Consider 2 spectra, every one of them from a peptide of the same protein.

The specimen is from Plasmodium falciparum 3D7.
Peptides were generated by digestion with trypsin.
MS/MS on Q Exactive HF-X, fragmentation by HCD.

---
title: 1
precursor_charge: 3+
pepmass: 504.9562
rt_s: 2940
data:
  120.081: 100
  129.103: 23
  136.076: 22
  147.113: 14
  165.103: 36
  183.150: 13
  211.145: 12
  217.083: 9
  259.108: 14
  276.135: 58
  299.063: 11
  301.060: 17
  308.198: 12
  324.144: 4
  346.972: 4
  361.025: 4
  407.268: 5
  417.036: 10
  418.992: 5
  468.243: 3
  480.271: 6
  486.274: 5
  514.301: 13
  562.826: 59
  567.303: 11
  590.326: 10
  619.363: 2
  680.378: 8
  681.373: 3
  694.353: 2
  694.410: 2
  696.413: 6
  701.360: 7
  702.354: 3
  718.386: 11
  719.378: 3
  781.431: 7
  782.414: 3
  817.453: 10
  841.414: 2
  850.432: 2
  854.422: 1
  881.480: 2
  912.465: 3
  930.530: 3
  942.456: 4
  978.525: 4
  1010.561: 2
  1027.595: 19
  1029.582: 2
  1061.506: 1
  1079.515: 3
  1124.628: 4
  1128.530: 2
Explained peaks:
- y1 +K, 147.113
- y5, 590.326
- y6 +Q, 718.386
- y7 +V, 817.453
- y8 +L, 930.530
- y9 +P, 1027.595
- y9(2+), 514.301
- y10(2+) +P, 562.826
- y11(2+) +I, 619.363
- b2 +FQ, 276.135
- b4 +IP, 486.274
- b6 +PL, 696.413
- b9 +VQS, 1010.561
- b10 +N, 1124.628
- y1-H2O, 129.103
- y6-NH3, 701.360
- b2-NH3, 259.108
- internal IP-CO, 183.150
- internal IP, 211.145
- internal IPP, 308.198
- internal PPLV, 407.268
- imm F, 120.081
Hits:
  FQIPPLVQSNNKK	near certain, 99%

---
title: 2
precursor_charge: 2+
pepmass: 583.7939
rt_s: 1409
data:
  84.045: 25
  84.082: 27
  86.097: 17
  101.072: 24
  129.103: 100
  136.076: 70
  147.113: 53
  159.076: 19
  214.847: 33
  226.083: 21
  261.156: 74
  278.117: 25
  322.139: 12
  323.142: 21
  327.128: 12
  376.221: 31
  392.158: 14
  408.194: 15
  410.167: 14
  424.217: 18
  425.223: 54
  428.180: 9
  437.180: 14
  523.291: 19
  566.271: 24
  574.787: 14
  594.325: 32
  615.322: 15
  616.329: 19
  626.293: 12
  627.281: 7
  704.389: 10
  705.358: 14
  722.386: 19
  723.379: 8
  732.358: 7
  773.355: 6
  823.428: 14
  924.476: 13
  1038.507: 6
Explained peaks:
- y1 +K, 147.113
- y3 +TQ, 376.221
- y4 +F, 523.291
- y5 +A, 594.325
- y6 +Q, 722.386
- y7 +T, 823.428
- y8 +T, 924.476
- y9 +N, 1038.507
- y1-H2O, 129.103
- y6-NH3, 705.358
- b2-NH3, 226.083
- b3-NH3, 327.128
- b4-NH3, 428.180
- b6-H2O, 626.293
- b6-NH3, 627.281
- b7-H2O, 773.355
- a1, 101.072
- p-H2O(2+), 574.787
- imm Q-NH3, 84.045
- imm K-NH3, 84.082
Hits:
  QNTTQAFTQK	near certain, 99%

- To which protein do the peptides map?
  Eukaryotic translation initiation factor 3 subunit D (PF3D7_1007900, Q8IJW4).

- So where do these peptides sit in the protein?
  QNTTQAFTQK (105-114), FQIPPLVQSNNKK (375-387).

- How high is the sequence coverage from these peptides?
  The peptides include 23 of the 543 residues of the protein (4%).